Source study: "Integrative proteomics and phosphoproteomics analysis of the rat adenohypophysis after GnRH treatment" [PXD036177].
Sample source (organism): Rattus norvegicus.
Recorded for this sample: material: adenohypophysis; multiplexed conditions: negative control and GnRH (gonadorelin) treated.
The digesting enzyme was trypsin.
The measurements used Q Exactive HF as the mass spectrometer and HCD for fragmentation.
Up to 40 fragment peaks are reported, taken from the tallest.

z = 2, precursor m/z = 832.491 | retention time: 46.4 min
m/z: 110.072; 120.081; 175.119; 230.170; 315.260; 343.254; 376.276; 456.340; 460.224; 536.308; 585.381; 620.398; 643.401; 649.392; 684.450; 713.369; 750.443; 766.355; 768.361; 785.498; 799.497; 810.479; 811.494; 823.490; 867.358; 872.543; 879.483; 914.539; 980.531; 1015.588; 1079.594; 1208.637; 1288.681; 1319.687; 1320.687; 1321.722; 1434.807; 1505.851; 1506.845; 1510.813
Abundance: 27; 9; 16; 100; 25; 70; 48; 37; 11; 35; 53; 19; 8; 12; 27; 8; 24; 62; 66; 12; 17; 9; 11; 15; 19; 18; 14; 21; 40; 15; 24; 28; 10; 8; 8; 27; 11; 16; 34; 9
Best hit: [TMT6plex]-LIEVTETIC[Carbamidomethyl]K[TMT6plex] [very strong, 99%]
Chemical formula: C68[13C]8H132N14[15N]2O22S
Matched intensity: 61%
Bonds covered: 9 of 9
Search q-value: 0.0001
Order taken from the database: none
Peak assignments:
mz,ion
230.170,intact tag
315.260,a1+
343.254,b1+
376.276,y1+
456.340,b2+
536.308,y2+
585.381,b3+
649.392,y3+
684.450,b4+
750.443,y4+
785.498,b5+
823.490,p-H2O++
879.483,y5+
914.539,b6+
980.531,y6+
1015.588,b7+
1079.594,y7+
1208.637,y8+
1321.722,y9+